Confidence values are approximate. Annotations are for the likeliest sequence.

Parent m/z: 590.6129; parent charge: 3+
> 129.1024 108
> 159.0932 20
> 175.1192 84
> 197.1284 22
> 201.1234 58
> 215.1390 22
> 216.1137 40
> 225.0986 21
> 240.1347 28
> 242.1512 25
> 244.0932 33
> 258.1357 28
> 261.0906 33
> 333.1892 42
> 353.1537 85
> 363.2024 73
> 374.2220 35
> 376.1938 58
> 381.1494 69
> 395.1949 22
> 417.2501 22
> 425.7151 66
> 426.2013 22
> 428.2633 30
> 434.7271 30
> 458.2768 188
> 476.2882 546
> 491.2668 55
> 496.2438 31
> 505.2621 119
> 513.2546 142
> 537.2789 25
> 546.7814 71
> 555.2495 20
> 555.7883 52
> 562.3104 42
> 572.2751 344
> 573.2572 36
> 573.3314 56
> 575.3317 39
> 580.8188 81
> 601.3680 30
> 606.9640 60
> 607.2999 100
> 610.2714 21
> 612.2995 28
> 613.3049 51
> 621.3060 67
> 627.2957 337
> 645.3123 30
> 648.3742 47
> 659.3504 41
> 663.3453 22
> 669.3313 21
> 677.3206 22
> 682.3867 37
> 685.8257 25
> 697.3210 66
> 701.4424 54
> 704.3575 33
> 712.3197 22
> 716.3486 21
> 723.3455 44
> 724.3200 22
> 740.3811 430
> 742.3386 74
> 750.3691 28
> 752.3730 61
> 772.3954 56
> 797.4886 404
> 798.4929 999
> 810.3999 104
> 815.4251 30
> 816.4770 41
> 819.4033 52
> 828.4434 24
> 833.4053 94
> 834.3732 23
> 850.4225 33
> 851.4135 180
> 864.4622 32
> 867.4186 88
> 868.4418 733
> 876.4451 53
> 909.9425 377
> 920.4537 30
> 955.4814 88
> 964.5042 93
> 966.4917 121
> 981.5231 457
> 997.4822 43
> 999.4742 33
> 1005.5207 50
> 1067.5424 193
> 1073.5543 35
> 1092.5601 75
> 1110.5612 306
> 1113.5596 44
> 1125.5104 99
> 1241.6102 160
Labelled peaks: 868.44 -> y7; 981.52 -> y8; 740.38 -> y6; 627.30 -> y5; 1110.56 -> y9; 851.41 -> y7-NH3; 1241.61 -> y10; 513.25 -> y4; 1125.51 -> b10-H2O; 964.50 -> y8-NH3; 175.12 -> y1; 1092.56 -> y9-H2O; 546.78 -> y9-H2O^2+; 621.31 -> y10^2+; 425.72 -> y7-H2O^2+; 376.19 -> y3; 491.27 -> y8^2+; 555.79 -> y9^2+; 723.35 -> y6-NH3; 850.42 -> y7-H2O; 434.73 -> y7^2+; 612.30 -> y10-H2O^2+; 685.83 -> y11^2+; 677.32 -> y11-NH3^2+; 610.27 -> y5-NH3
Putative peptide: GDLNEMEIQLNHSNR
Posterior probability: 0.99
Other possibilities: n/a
Calculated monoisotopic mass: 1768.8162 Da
Precursor error: +0.4 ppm
Intensity explained: 37%
Bond coverage: 10 of 14
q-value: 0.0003
Order taken from the database: G1-N4, S13-N14

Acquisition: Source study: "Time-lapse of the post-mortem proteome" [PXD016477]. Taxonomy: Mus musculus. Dentaries cleaned, crushed, HCl-demineralised; pellet resuspended in ammonium bicarbonate/DTT/urea, trypsin digested; nano-LC C18 120 min gradient on Q Exactive, DDA top-10, label-free spectral counting. Conditions of this sample: strain: CBB6F1; material: mandible (dentary); genotype: wild type; treatment: post-mortem at 21 °C; time: 24 h post-mortem. The proteins underwent trypsin digestion. MS instrument: Q Exactive.